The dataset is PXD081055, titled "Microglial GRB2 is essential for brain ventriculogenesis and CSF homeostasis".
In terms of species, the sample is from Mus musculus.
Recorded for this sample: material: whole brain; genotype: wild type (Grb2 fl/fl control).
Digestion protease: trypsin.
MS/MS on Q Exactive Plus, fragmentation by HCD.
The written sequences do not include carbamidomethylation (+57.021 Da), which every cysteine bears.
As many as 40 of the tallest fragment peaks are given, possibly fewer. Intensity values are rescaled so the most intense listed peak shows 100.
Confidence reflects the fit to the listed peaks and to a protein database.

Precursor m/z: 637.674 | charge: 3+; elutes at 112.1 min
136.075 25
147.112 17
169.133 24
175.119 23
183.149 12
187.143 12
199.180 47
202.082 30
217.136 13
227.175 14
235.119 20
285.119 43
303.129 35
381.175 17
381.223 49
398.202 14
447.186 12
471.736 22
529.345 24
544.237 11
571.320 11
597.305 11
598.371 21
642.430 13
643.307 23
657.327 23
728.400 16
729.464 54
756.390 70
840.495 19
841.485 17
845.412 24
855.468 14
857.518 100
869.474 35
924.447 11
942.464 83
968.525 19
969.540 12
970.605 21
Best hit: LPPGEYVLVPSTFEPHK picked at isotope +1
Certainty: fairly confident
Next best: none found
Modifications: none
Neutral mass: 1910.000 Da (M+1 peak)
Interpreted peaks:
imm Y: 136.075
y1: 147.112
a2: 183.149
PPGE internal: 381.175
y3: 381.223
PGEY internal: 447.186
y8++: 471.736
PPGEY internal: 544.237
PPGEYV internal: 643.307
b6: 657.327
a7: 728.400
b7: 756.390
a8: 841.485
y7: 845.412
b8: 869.474
y8-H2O: 924.447
y8: 942.464